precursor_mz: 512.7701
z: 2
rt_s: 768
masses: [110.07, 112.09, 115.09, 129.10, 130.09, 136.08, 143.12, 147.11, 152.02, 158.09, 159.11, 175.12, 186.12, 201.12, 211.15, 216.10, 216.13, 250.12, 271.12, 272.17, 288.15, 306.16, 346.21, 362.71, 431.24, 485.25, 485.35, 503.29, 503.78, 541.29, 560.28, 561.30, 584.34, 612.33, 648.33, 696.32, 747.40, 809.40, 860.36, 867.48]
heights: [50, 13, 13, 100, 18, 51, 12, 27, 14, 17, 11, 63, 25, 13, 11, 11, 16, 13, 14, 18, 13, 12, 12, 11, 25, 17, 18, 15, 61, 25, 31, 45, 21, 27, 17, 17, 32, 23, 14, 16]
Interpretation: SKIEDAFSK
Conf.: 90%
Mods: none
Molecular formula: C45H73N11O16
Monoisotopic mass: 1023.5237 Da
Matched intensity: 21%
Bonds covered: 3 of 8
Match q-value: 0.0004
Protein match: Centrosome-associated protein 350 (CEP350, Q5VT06)
Position in protein: 2269-2277
Organism: Homo sapiens
Annotation: 147.11 is y1, 696.32 is y6, 809.40 is y7, 216.13 is b2, 129.10 is y1-H2O, 130.09 is y1-NH3

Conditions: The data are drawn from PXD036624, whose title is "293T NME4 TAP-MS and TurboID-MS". The origin of the sample is Homo sapiens. Conditions of this sample: strain: HEK293T; material: cells; treatment: bait: NME4. Digestion enzyme: trypsin. For these measurements the instrument was Q Exactive HF and fragmentation was done by HCD.